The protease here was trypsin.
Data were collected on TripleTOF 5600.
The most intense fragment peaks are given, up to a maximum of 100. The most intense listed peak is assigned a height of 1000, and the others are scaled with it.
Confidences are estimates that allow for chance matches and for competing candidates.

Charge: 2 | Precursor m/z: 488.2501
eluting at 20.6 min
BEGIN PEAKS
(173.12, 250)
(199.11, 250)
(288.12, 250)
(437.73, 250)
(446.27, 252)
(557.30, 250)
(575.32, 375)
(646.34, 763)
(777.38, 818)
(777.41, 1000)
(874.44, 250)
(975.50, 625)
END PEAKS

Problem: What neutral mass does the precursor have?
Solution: A neutral mass of 974.486 Da follows from (m/z − 1.00728) × 2.

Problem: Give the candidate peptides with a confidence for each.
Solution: TPMAESIAR
Estimated probability: 0.99

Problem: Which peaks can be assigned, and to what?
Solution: 446.27 = y4, 575.32 = y5, 646.34 = y6, 777.41 = y7, 874.44 = y8, 437.73 = y8(2+), 199.11 = b2, 557.30 = y5-H2O, 975.50 = precursor

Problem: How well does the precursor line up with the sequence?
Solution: By calculation the m/z is 488.2500, which means an error of +0.1 ppm.

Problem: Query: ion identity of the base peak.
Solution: What appears at m/z 777.41 is y7, namely the last 7 residues (MAESIAR), charge 1+.